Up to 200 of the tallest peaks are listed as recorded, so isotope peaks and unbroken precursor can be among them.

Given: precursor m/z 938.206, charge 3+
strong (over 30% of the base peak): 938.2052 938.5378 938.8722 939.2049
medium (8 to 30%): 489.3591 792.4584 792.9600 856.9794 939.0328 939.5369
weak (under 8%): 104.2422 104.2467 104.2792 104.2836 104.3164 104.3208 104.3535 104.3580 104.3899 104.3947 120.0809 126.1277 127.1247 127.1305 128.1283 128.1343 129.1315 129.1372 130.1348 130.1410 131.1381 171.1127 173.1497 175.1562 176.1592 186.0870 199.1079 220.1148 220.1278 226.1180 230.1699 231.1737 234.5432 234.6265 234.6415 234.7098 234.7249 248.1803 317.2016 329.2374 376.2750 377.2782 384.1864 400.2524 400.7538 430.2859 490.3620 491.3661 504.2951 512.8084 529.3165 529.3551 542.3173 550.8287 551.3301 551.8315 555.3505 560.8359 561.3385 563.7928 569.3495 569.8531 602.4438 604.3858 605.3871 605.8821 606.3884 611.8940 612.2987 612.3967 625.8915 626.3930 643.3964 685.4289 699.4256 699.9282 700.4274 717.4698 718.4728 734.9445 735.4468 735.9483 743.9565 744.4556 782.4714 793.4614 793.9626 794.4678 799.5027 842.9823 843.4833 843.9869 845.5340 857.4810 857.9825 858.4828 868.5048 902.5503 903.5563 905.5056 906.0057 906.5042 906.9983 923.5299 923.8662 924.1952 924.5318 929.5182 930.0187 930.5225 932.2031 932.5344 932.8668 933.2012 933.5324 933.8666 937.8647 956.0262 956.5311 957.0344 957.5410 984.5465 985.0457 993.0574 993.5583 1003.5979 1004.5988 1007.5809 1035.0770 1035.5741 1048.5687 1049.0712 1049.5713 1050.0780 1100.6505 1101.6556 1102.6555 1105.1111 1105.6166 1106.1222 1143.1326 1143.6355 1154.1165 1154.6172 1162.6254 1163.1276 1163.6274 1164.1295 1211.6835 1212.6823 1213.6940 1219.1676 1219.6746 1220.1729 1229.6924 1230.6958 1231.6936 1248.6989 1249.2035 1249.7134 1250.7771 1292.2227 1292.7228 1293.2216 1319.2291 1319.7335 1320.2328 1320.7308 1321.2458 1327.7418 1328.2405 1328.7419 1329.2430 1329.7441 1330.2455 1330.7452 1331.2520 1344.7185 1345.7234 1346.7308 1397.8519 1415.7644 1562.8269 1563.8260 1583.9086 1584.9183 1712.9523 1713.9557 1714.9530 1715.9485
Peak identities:
376.2750	y(1) +K[TMT6plex]
489.3591	y(2) +L
604.3858	y(3) +D
717.4698	y(4) +L
845.5340	y(5) +Q
902.5503	y(6) +G
1003.5979	y(7) +T
1100.6505	y(8) +P
550.8287	y(8)^2
1229.6924	y(9) +E
1344.7185	y(10) +D
1415.7644	y(11) +A
1562.8269	y(12) +F
1248.6989	y(20)^2
317.2016	b(1) +[TMT6plex]-S
430.2859	b(2) +L
529.3551	b(3) +V
643.3964	b(4) +N
799.5027	b(5) +R
400.2524	b(5)^2
512.8084	b(7)^2 +PQ
569.3495	b(8)^2 +I
1250.7771	b(9) +I
625.8915	b(9)^2
1397.8519	b(10) +F
699.4256	b(10)^2
734.9445	b(11)^2 +A
1583.9086	b(12) +D
792.4584	b(12)^2
1712.9523	b(13) +E
856.9794	b(13)^2
905.5056	b(14)^2 +P
956.0262	b(15)^2 +T
984.5465	b(16)^2 +G
1048.5687	b(17)^2 +Q
1105.1111	b(18)^2 +L
1162.6254	b(19)^2 +D
1219.1676	b(20)^2 +L
542.3173	y(8)-NH3^2
1211.6835	y(9)-H2O
782.4714	b(5)-NH3
1007.5809	b(7)-NH3
504.2951	b(7)-NH3^2
560.8359	b(8)-NH3^2
1154.1165	b(19)-NH3^2
932.2031	precursor-H2O^3
932.5344	precursor-NH3^3
938.2052	precursor^3
171.1127	internal-PT-CO
186.0870	internal-GQ
199.1079	internal-PT
226.1180	internal-PQ
384.1864	internal-PTGQ
612.2987	internal-PTGQLD
120.0809	immonium F
230.1699	whole tag
126.1277	tag reporter
127.1247	tag reporter
127.1305	tag reporter
128.1283	tag reporter
128.1343	tag reporter
129.1315	tag reporter
129.1372	tag reporter
130.1348	tag reporter
130.1410	tag reporter
131.1381	tag reporter
231.1737	whole tag 13C
377.2782	y(1) 13C
400.7538	b(5)^2 13C
490.3620	y(2) 13C
491.3661	y(2) 13C2
551.3301	y(8)^2 13C
551.8315	y(8)^2 13C2
561.3385	b(8)-NH3^2 13C
569.8531	b(8)^2 13C
605.3871	y(3) 13C
606.3884	y(3) 13C2
626.3930	b(9)^2 13C
699.9282	b(10)^2 13C
700.4274	b(10)^2 13C2
718.4728	y(4) 13C
735.4468	b(11)^2 13C
735.9483	b(11)^2 13C2
792.9600	b(12)^2 13C
793.4614	b(12)^2 13C2
793.9626	b(12)^2 13C3
857.4810	b(13)^2 13C
857.9825	b(13)^2 13C2
858.4828	b(13)^2 13C3
903.5563	y(6) 13C
906.0057	b(14)^2 13C
906.5042	b(14)^2 13C2
906.9983	b(14)^2 13C3
932.8668	precursor-NH3^3 13C
933.2012	precursor-NH3^3 13C2
933.5324	precursor-NH3^3 13C3
938.5378	precursor^3 13C
938.8722	precursor^3 13C2
939.2049	precursor^3 13C3
956.5311	b(15)^2 13C
957.0344	b(15)^2 13C2
957.5410	b(15)^2 13C3
985.0457	b(16)^2 13C
1004.5988	y(7) 13C
1049.0712	b(17)^2 13C
1049.5713	b(17)^2 13C2
1050.0780	b(17)^2 13C3
1101.6556	y(8) 13C
1102.6555	y(8) 13C2
1105.6166	b(18)^2 13C
1106.1222	b(18)^2 13C2
1154.6172	b(19)-NH3^2 13C
1163.1276	b(19)^2 13C
1163.6274	b(19)^2 13C2
1164.1295	b(19)^2 13C3
1212.6823	y(9)-H2O 13C
1213.6940	y(9)-H2O 13C2
1219.6746	b(20)^2 13C
1220.1729	b(20)^2 13C2
1230.6958	y(9) 13C
1231.6936	y(9) 13C2
1249.2035	y(20)^2 13C
1249.7134	y(20)^2 13C2
1345.7234	y(10) 13C
1346.7308	y(10) 13C2
1563.8260	y(12) 13C
1584.9183	b(12) 13C
1713.9557	b(13) 13C
1714.9530	b(13) 13C2
1715.9485	b(13) 13C3
Interpretation: [TMT6plex]-SLVNRPQIIFADEPTGQLDLK[TMT6plex]
Reliability: firm
Runners-up: none in contention
Formula: C121[13C]8H212N30[15N]2O37
Intensity explained: 84%
Bonds covered: 19 of 20
From protein: ABC transporter ATP-binding protein (DQK91_13215, A0A6P1ZG65)
Protein's organism: Oceanidesulfovibrio marinus
Neutral mass: 2811.596 Da

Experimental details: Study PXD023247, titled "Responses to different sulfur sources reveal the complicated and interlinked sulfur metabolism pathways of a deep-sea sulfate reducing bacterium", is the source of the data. The sample comes from Oceanidesulfovibrio marinus. Enzymatic digestion was performed using trypsin. Tandem mass spectra were obtained on Q Exactive Plus by means of HCD fragmentation.